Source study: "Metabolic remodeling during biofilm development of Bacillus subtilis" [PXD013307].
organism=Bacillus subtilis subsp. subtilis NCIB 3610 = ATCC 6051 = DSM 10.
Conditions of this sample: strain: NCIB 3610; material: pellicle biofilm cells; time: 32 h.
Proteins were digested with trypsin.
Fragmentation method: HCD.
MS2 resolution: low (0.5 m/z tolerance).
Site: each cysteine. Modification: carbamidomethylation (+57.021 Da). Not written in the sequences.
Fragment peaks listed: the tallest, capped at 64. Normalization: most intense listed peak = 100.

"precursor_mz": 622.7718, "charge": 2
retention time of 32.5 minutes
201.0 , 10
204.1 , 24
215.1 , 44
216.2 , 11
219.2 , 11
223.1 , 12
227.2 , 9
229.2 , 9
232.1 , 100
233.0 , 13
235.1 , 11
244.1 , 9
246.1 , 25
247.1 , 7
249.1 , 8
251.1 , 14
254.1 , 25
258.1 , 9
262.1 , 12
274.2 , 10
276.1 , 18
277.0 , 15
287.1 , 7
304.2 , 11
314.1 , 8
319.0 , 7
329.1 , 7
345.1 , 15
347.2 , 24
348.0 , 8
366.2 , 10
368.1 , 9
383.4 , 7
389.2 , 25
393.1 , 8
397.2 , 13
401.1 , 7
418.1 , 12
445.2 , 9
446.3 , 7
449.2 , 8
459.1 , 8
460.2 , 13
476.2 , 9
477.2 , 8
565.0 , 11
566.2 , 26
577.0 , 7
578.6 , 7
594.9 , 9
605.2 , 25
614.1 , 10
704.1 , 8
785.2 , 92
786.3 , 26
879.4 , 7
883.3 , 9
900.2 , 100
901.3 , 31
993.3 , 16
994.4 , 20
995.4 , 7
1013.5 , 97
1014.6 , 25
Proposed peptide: ACLDYGFNER
Chance of being right: 0.99
Molecular formula: C53H77N15O18S
Calculated monoisotopic mass: 1243.5292 Da
Error: -0.1 ppm
Intensity explained: 52%
Cleavages seen: 6 of 9
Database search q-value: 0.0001
Protein: Uncharacterized protein YkkB (ykkB, P49855)
Species: Bacillus subtilis
Residues the ladder does not order: A1-C2, Y5-G6, E9-R10
Marked peaks:
  204.1 a2
  232.1 b2
  287.1 y2-17
  304.2 y2
  345.1 b3
  393.1 y6(2+)
  401.1 y3-17
  418.1 y3
  460.2 b4
  565.0 y4
  605.2 b5-18 or y5-17
  785.2 y6
  786.3 y6 13C
  883.3 y7-17
  900.2 y7
  901.3 y7 13C
  1013.5 y8
  1014.6 y8 13C